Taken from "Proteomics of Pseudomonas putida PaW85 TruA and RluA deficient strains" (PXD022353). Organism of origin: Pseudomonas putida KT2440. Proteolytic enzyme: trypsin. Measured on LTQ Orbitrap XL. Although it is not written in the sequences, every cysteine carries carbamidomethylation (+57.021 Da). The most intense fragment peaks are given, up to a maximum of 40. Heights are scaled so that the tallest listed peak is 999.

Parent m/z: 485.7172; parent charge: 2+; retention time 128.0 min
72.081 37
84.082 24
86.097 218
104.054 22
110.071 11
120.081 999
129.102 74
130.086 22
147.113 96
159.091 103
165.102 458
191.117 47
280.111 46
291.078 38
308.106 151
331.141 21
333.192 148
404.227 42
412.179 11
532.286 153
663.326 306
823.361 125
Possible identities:
#1 FCMGAAWK [0.99]
Mods: only the fixed ones
Formula: C44H63N11O10S2
Intensity explained: 74%
Cleavages seen: 6 of 7
Taxon: Pseudomonas putida
Measured neutral mass: 969.420 Da
Stretches of unproven order: G4-A5
Ion assignments:
- 120.081: F immonium
- 663.326: y_6
- 532.286: y_5
- 308.106: b_2
- 333.192: y_2
- 823.361: y_7
- 159.091: W immonium
- 147.113: y_1
- 129.102: y_1-H2O
- 280.111: a_2
- 404.227: y_3
- 84.082: K-NH3 immonium
- 104.054: M immonium
- 130.086: y_1-NH3
- 331.141: int(MGAA)
- 412.179: y_7^2